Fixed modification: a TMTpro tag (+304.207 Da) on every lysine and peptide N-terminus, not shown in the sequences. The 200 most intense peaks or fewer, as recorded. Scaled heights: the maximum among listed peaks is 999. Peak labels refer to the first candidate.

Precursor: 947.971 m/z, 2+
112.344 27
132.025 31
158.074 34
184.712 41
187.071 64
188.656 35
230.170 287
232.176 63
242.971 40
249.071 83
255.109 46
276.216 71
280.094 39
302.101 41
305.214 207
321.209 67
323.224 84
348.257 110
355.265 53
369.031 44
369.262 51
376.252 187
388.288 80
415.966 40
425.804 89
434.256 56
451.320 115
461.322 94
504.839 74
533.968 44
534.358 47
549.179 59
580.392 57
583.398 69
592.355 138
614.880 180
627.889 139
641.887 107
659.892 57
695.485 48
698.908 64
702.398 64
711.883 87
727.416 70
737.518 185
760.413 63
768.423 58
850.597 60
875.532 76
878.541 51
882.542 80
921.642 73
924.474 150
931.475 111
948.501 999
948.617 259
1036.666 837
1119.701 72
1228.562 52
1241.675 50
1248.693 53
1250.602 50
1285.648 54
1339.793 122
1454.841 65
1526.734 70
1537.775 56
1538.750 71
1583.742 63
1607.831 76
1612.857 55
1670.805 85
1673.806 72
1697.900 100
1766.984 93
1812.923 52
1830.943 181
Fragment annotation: 249.071 -> y2 | 549.179 -> y6 | 737.518 -> b1 | 850.597 -> b2 | 921.642 -> b3 | 1036.666 -> b4 | 702.398 -> b7(2+) | 1119.701 -> b5-64 | 1339.793 -> b7-64 | 1697.900 -> b11-64 | 302.101 -> int GED | 305.214 -> intact tag
Matches:
1. KLADM[Oxidation]YGGGEDD [0.99]
Molecular formula: C68[13C]14H129N15[15N]4O29S
Monoisotopic mass: 1893.9275 Da
Bond coverage: 7 of 11
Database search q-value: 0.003
Neutral mass: 1893.927 Da
Order not shown by the fragments: M5-Y6, G8-E10

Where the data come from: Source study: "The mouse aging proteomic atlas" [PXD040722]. Sample: Mus musculus. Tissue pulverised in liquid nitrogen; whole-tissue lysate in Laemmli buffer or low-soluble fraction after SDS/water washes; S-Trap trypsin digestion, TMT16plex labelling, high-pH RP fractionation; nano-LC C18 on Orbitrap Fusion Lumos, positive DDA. Recorded for this sample: strain: C57BL/6J; genotype: wild type; mixed in run: ages 6, 15, 24 and 30 months. The protease here was trypsin. Analysis was carried out on Orbitrap Fusion Lumos.